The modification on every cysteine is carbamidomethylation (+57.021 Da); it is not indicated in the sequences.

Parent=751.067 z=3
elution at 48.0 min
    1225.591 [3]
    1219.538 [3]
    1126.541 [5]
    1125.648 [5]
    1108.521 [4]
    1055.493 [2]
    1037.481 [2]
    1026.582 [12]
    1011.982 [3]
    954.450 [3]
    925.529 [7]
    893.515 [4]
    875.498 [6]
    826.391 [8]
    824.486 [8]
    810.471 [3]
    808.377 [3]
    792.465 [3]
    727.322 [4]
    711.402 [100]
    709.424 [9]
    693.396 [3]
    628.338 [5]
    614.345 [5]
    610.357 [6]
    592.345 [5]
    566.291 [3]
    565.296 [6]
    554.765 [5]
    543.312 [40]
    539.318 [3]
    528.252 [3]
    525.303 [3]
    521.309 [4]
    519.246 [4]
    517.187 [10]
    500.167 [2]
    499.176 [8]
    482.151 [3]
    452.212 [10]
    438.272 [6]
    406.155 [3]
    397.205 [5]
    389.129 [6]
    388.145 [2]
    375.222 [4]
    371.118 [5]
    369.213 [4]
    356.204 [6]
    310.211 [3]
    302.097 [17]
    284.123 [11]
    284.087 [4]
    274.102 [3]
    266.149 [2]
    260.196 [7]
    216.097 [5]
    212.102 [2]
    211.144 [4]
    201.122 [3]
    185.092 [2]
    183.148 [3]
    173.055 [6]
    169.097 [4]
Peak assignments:
ion	m/z
y2 +LK	260.196
y3 +D	375.222
y5 +PA	543.312
y6 +A	614.345
y7 +P	711.402
y7^2	356.204
y8 +I	824.486
y9 +T	925.529
y10 +T	1026.582
y11 +V	1125.648
b2 +N(+0.98)G	173.055
b3 +E	302.097
b4 +S	389.129
b5 +Q	517.187
b7 +PL	727.322
b8 +V	826.391
b9 +Q	954.450
b10 +T	1055.493
b11 +A	1126.541
b12 +V	1225.591
y5-H2O	525.303
y7-H2O	693.396
y16-H2O^2	810.471
b3-H2O	284.087
b4-H2O	371.118
b5-H2O	499.176
b8-H2O	808.377
b10-H2O	1037.481
b11-H2O	1108.521
a3	274.102
int PA	169.097
int PL-CO	183.148
int VT	201.122
int PL	211.144
int SQ	216.097
int PAP	266.149
int PAD	284.123
int PLV	310.211
int PADL	397.205
int QPLV	438.272
int PAPAD	452.212
int PLVQT	539.318
int PAPADL	565.296
int PLVQTA	610.357
Call: N(+0.98)GESQPLVQTAVTTIPAPADLK
Confidence: 0.99
Modified residues: deamidation on N1; Formula: C98H163N25O35; Neutral mass: 2250.179 Da; Order not shown by the fragments: N1-G2, P6-L7, P18-A19, L21-K22

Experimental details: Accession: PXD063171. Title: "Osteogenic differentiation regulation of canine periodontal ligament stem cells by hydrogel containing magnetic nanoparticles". The sample was sourced from Canis lupus lupus. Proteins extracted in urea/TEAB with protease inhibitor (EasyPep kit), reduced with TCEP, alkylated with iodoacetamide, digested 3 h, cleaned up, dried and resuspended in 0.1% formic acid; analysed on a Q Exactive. Recorded for this sample: material: periodontal ligament stem cells. Cleavage enzyme: trypsin. Acquisition was done on Q Exactive.